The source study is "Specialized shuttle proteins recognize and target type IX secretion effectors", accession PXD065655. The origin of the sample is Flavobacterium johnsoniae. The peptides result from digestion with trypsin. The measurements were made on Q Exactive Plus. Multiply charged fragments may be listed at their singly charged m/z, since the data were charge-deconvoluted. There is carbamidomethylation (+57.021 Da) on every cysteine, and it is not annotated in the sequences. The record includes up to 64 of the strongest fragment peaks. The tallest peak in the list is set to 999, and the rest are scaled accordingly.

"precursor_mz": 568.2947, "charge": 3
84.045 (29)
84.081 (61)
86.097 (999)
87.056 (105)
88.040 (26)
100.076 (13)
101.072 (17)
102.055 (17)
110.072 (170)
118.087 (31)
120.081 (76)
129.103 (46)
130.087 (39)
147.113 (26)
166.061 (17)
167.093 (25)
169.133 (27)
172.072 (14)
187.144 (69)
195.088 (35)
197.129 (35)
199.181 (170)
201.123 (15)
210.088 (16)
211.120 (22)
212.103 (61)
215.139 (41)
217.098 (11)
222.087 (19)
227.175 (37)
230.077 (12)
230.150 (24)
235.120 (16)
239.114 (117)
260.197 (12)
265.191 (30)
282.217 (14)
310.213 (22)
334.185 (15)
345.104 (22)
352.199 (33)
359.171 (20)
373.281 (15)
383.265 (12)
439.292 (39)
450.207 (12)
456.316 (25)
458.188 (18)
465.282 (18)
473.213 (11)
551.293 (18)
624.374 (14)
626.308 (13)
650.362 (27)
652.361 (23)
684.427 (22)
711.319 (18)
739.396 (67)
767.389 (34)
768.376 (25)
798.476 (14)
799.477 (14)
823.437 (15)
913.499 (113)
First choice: VTDQTGSPLPGATIM(ox)AK, probability 90%
Calculated monoisotopic mass: 1701.8607 Da; Precursor mass error: +0.9 ppm; Backbone bonds with an ion: 4 of 16; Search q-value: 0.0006; Residues the ladder does not order: V1-T2, D3-G6, S7-G11, A12-A16
Fragment assignments:
m/z 147.113: y1
m/z 650.362: y6
m/z 551.293: y11^2
m/z 201.123: b2
m/z 129.103: y1-18
m/z 130.087: y1-17
m/z 84.045: immonium Q-17
m/z 84.081: immonium K-17
m/z 86.097: immonium L/I
m/z 88.040: immonium D
m/z 101.072: immonium Q